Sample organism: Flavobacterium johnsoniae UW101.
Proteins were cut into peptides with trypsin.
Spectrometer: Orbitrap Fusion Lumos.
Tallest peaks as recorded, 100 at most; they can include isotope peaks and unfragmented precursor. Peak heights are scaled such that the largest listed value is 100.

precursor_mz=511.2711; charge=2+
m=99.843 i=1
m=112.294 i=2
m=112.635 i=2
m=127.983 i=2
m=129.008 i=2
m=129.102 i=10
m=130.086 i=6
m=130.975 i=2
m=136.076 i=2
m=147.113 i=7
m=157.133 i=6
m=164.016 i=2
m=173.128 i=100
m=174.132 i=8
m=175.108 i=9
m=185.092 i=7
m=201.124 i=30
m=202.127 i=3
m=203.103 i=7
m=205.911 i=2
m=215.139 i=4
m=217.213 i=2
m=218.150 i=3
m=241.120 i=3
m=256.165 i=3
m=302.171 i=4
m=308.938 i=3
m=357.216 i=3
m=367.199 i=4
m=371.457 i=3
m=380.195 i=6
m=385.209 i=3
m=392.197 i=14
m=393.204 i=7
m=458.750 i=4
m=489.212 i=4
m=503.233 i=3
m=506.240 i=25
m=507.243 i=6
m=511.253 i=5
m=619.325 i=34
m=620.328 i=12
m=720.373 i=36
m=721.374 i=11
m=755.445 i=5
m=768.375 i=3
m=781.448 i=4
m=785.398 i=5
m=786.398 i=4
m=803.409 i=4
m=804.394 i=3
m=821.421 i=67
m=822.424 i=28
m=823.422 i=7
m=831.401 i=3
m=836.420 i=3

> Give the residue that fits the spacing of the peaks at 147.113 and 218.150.
The step is 71.037; alanine (A) has residue mass 71.037 and matches it.

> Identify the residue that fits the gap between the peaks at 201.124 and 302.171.
With a residue mass of 101.048, threonine (T) matches the gap of 101.047.

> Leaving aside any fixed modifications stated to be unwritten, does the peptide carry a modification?
Yes, modified as follows: propionamide on C7.

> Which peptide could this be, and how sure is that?
SLTTLNC[Propionamide]AK, 0.90

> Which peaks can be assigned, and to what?
129.102 y1-18; 130.086 y1-17; 147.113 y1; 173.128 a2; 174.132 a2+i; 175.108 int(TT-28); 185.092 int(TT-18); 201.124 b2; 202.127 b2+i; 203.103 int(TT); 215.139 int(LT); 218.150 y2; 302.171 b3; 385.209 b4-18; 392.197 y3; 393.204 y3+i; 458.750 y8-18^2; 489.212 y4-17; 503.233 int(TLNC[Propionamide]); 506.240 y4; 507.243 y4+i; 619.325 y5; 620.328 y5+i; 720.373 y6; 721.374 y6+i; 803.409 y7-18; 804.394 b7; 821.421 y7; 822.424 y7+i; 823.422 y7+2i

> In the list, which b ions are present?
b2, b3 and b7.

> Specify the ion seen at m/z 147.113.
Peak m/z 147.113 -> y1: the last residue (K), charge 1+.